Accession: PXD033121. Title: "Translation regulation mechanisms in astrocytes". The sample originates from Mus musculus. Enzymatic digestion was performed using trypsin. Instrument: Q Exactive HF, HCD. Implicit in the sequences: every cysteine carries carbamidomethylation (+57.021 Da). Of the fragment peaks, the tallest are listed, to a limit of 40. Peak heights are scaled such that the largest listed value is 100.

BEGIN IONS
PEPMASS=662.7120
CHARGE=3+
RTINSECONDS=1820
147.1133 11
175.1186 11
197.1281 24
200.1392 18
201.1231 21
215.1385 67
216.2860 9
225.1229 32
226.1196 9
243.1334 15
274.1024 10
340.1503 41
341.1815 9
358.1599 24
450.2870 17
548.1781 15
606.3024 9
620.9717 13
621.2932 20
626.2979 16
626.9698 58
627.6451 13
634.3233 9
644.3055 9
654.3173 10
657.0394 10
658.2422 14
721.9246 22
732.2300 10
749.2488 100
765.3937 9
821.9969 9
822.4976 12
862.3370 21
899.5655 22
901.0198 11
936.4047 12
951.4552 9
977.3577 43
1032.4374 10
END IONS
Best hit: ANGTTVHVGIHPSKVVITR
How sure: fairly confident, 90%
Modifications: none
Mass error: -1.4 ppm
Bond coverage: 5 of 18
Observed mass: 1985.114 Da
Residues the ladder does not order: A1-N2, G3-T4, T5-V6, H7-H11, P12-T18
Fragment ions:
175.1186,y1
450.2870,y8++
657.0394,prec-NH3+++
721.9246,y13++
821.9969,y15++
822.4976,y15++ iso1
899.5655,y8
901.0198,y17++